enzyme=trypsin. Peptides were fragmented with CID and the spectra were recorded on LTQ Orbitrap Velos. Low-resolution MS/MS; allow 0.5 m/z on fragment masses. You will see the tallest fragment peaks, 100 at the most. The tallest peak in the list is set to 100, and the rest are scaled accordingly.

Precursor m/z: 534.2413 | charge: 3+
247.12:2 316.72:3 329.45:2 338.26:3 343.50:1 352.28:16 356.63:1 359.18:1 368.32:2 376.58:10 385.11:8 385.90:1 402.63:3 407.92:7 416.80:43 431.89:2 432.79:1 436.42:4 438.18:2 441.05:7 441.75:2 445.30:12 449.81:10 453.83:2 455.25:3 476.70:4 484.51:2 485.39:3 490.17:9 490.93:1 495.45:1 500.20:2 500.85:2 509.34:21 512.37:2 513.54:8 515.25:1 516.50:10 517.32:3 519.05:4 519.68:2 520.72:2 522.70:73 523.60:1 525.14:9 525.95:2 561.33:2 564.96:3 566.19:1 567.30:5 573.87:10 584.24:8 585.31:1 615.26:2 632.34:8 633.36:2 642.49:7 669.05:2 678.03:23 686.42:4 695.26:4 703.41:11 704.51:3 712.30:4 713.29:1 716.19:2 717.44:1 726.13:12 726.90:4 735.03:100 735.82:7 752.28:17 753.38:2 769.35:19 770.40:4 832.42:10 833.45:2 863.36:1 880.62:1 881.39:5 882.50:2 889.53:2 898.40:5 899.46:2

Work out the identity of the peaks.
247.12 y2 +NN, 455.25 y4 +HA, 584.24 y5 +E, 712.30 y6 +Q, 769.35 y7 +G, 385.11 y7^2+, 898.40 y8 +E, 449.81 y8^2+, 485.39 y9^2+ +A, 632.34 b5, 316.72 b5^2+, 703.41 b6 +A, 352.28 b6^2+, 832.42 b7 +E, 416.80 b7^2+, 445.30 b8^2+ +G, 509.34 b9^2+ +Q, 573.87 b10^2+ +E, 642.49 b11^2+ +H, 678.03 b12^2+ +A, 735.03 b13^2+ +N, 695.26 y6-NH3, 752.28 y7-NH3, 881.39 y8-NH3, 585.31 y5 isotope, 633.36 b5 isotope, 704.51 b6 isotope, 713.29 y6 isotope, 753.38 y7-NH3 isotope, 770.40 y7 isotope, 833.45 b7 isotope, 882.50 y8-NH3 isotope, 899.46 y8 isotope

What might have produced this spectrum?
1. QRFEAAEGQEHANN | very strong

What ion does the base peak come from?
For m/z 735.03, the assignment is b13^2+: the first 13 residues (QRFEAAEGQEHAN), charge 2+.

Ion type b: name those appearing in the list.
b5, b6, b7, b8, b9, b10, b11, b12 and b13.

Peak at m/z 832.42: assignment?
m/z 832.42 is labelled b7, which refers to the first 7 residues (QRFEAAE), charge 1+.

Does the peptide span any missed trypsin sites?
The peptide has 1, after R2.